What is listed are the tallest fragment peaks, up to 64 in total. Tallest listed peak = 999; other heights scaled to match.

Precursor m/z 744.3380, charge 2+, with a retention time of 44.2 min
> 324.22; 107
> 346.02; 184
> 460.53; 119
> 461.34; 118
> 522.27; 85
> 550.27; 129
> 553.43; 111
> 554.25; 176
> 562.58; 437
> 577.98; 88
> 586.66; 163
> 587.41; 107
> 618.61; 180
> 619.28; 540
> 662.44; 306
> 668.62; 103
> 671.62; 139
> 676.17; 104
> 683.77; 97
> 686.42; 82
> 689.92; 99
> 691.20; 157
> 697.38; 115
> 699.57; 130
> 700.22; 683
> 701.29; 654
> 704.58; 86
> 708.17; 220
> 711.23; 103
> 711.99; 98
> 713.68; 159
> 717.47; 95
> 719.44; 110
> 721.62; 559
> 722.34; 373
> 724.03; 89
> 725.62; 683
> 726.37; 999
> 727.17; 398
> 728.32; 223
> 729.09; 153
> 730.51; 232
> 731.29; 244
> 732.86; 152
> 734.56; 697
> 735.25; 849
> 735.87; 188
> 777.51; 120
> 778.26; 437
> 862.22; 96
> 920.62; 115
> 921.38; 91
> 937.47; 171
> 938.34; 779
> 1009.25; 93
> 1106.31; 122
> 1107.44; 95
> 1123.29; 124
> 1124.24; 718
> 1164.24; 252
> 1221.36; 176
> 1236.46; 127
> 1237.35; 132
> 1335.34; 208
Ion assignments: 324.22 y3 +GNK(+6.02), 691.20 y6 +TEH, 778.26 y7 +S, 938.34 y8 +C(+57.02), 1124.24 y9 +W, 562.58 y9 2+, 1237.35 y10 +I, 619.28 y10 2+, 550.27 b4, 1164.24 b9, 1221.36 b10 +G, 1335.34 b11 +N, 1106.31 y9-H2O, 1009.25 b8-H2O, 522.27 a4, 346.02 b3-H2O or y6 2+, 735.25 parent-H2O 2+, 1107.44 y9-H2O iso1
Peptide candidates:
  YSIWC(+57.02)STEHGNK(+6.02) (confident, 99%)
Modifications: carbamidomethylation on C5 and a heavy SILAC label on K12 | Mass error: +0.5 ppm | Share of listed intensity explained: 35% | Backbone bonds with an ion: 8 of 11 | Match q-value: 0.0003 | Order not shown by the fragments: Y1-S2, T7-H9

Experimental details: Organism(s): Mus musculus. Sample conditions: strain: TtT/GF; material: cultured cells; silac mix: vehicle (light) and TGFβ (heavy); fraction: fraction 15. The digest was prepared with trypsin. Acquired on LTQ Orbitrap. Fragment tolerance: 0.5 m/z.